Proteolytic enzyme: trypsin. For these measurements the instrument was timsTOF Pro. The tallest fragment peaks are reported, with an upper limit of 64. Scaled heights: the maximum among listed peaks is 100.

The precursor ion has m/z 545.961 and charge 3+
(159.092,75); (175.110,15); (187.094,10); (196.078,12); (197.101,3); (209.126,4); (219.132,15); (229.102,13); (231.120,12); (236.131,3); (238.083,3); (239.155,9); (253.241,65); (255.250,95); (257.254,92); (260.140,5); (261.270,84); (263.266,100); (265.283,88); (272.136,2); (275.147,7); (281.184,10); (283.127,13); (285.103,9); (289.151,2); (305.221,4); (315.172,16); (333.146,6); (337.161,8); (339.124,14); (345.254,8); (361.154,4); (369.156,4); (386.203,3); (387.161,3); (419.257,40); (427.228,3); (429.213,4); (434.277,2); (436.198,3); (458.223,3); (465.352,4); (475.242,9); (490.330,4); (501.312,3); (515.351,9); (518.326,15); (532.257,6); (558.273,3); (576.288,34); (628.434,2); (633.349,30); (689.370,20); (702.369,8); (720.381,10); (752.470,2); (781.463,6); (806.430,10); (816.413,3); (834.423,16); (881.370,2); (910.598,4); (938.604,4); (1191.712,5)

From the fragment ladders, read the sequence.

The neutral mass is 1634.861 Da for the 3+ precursor at m/z 545.961.

The y ladder begins at 19.018 (water plus a proton) and is read from the C-terminus:
y? 475.242: +456.224 = residues left unassigned
y? 576.288: +101.046 = T
y? 689.370: +113.082 = L/I
What is left from the last y ion to MH+: 946.50 = residues left unassigned

b series, N-terminal end first, starting from the mass of a proton (1.007):
b1 419.257: +418.250 = N with the terminal +304.21
b2 518.326: +99.069 = V
b3 633.349: +115.023 = D
b4 720.381: +87.032 = S
b5 834.423: +114.042 = N

Joining the ladders at b 834.423 and y 689.370: 113.08 = L/I

What the steps support is [TMTpro]-NVDSNLLT<gap 456.224>; they leave the rest open. L = Leu or Ile.

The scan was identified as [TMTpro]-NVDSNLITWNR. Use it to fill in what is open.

Gap 456.224 -> WNR (456.223)
Peptide mass: 1634.870 Da (calculated).

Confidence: near certain, 99%
Peak assignments: [(159.09, "immonium W"), (272.14, "y(2)-17"), (419.26, "b(1)"), (475.24, "y(3)"), (490.33, "a(2)"), (518.33, "b(2)"), (558.27, "y(4)-18"), (576.29, "y(4)"), (633.35, "b(3)"), (689.37, "y(5)"), (702.37, "b(4)-18"), (720.38, "b(4)"), (806.43, "a(5)"), (816.41, "b(5)-18"), (834.42, "b(5)")]